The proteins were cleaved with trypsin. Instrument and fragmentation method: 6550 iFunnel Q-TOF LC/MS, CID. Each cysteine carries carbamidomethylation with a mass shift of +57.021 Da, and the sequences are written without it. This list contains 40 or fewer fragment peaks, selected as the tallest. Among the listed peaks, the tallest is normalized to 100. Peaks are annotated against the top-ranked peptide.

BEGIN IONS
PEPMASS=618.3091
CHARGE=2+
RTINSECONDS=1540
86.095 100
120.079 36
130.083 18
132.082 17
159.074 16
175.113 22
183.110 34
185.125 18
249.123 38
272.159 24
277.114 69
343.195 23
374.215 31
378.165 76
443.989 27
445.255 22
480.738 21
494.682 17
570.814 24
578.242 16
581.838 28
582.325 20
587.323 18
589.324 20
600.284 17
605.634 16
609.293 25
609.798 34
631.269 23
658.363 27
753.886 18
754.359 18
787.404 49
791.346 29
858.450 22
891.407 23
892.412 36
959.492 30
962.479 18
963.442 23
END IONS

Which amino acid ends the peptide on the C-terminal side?
Arginine, i.e. R.

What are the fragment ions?
120.079 [F immonium], 249.123 [a2], 277.114 [b2], 374.215 [y3], 378.165 [b3], 445.255 [y4], 578.242 [b5], 587.323 [y6], 609.293 [precursor-H2O++], 609.798 [precursor-NH3++], 631.269 [b6-H2O], 658.363 [y7], 787.404 [y8], 791.346 [b8], 858.450 [y9], 959.492 [y10]

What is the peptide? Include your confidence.
  FETAEAAAAAQR (confidence 0.90)

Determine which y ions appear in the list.
y3, y4, y6, y7, y8, y9 and y10.

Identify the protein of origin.
RNA-binding protein 39 (L484_016527, W9QGD1, Morus notabilis), residues 536 to 547.